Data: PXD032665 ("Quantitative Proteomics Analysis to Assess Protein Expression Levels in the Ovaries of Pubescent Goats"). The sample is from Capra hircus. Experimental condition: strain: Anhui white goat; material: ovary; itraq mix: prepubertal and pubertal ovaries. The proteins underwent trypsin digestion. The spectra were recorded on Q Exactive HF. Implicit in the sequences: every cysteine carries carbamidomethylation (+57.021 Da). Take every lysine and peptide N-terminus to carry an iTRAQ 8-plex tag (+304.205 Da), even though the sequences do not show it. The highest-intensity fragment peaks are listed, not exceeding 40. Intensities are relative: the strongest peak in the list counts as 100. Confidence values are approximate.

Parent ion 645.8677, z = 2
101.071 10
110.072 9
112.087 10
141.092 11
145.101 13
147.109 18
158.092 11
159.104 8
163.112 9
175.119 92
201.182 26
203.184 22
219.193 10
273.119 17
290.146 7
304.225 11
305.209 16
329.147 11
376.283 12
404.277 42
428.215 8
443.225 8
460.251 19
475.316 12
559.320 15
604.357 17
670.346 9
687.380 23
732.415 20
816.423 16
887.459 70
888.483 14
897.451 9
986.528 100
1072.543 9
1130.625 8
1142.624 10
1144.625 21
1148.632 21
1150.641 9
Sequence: VAEQVGIDR - 0.99
Mods: only the fixed ones
Monoisotopic mass: 1289.7246 Da
Precursor error: -2.9 ppm
Explained intensity: 55%
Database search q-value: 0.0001
Observed mass: 1289.721 Da
Peak labels: 101.071 imm. Q | 112.087 imm. R-NH3 | 158.092 y1-NH3 | 175.119 y1 | 273.119 y2-NH3 | 290.146 y2 | 329.147 int. AEQ | 376.283 a1 | 404.277 b1 | 428.215 int. AEQV | 443.225 y4-NH3 | 460.251 y4 | 475.316 b2 | 559.320 y5 | 604.357 b3 | 670.346 y6-NH3 | 687.380 y6 | 732.415 b4 | 816.423 y7 | 887.459 y8